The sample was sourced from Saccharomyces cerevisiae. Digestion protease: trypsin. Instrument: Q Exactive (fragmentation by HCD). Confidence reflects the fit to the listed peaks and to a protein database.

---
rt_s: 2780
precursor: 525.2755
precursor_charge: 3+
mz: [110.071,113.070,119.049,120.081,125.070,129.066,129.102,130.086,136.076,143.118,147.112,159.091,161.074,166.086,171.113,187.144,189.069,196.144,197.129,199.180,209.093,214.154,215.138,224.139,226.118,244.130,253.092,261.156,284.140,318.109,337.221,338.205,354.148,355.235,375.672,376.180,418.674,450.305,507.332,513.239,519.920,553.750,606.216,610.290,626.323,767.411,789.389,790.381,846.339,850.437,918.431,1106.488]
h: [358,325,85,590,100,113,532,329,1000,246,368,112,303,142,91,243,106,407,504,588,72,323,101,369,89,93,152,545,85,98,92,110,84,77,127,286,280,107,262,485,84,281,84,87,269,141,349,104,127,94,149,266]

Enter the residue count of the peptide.
Peptide length = 13 residues.

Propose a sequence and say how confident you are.
- QLLLGMEYLHDNK | high, 99%

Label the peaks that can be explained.
110.071 imm(H), 129.102 y1-H2O+, 130.086 y1-NH3+, 136.076 imm(Y), 143.118 internal-LG-CO, 147.112 y1+, 161.074 internal-GM-CO, 171.113 internal-LG, 189.069 internal-GM, 214.154 a2+, 224.139 b2-H2O+, 244.130 y2-NH3+, 253.092 internal-HD, 261.156 y2+, 318.109 internal-GME, 337.221 b3-H2O+, 338.205 b3-NH3+, 355.235 b3+, 376.180 y3+, 450.305 b4-H2O+, 507.332 b5-H2O+, 513.239 y4+, 553.750 y9++, 610.290 y10++, 626.323 y5+, 767.411 b7-H2O+, 789.389 y6+, 918.431 y7+, 1106.488 y9+

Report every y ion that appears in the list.
y1, y2, y3, y4, y5, y6, y7, y9 and y10.

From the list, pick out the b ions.
b3.

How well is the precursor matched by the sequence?
+4.9 ppm, based on a calculated m/z of 525.2729.

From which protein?
CTD kinase subunit alpha (CTK1, Q03957), residues 289 to 301.